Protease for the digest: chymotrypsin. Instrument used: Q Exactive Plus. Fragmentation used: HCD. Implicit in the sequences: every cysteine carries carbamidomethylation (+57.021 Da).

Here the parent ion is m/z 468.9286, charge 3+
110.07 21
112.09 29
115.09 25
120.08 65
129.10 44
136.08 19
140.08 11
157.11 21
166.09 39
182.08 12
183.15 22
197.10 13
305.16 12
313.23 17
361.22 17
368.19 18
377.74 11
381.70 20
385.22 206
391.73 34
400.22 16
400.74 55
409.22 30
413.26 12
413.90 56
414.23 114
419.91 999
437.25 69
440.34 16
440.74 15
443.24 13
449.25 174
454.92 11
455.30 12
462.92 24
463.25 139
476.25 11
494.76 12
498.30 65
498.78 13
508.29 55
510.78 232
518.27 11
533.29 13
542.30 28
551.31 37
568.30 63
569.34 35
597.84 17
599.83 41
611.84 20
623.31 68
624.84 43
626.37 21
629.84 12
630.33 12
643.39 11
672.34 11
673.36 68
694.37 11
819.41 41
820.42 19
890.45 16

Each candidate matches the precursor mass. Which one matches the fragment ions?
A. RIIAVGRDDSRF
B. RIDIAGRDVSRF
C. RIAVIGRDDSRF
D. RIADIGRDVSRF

The answer is RIDIAGRDVSRF, option B. The b and y ion matches total 6 for A, 15 for B, 6 for C and 12 for D.

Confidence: 0.99
Ions assigned: 112.09 (R-NH3 immonium); 120.08 (F immonium); 166.09 (y1); 305.16 (y2-NH3); 368.19 (b3-NH3); 381.70 (y6-NH3++); 385.22 (b3); 391.73 (b7++); 409.22 (y3); 440.74 (b8-NH3++); 449.25 (b8++); 462.92 (p-H2O+++); 463.25 (p-NH3+++); 498.30 (b4); 498.78 (b9++); 508.29 (y4); 510.78 (y9++); 533.29 (b10-H2O++); 542.30 (b10++); 568.30 (y10++); 569.34 (b5); 611.84 (b11-NH3++); 623.31 (y5); 624.84 (y11++); 626.37 (b6); 819.41 (y7-NH3); 890.45 (y8-NH3)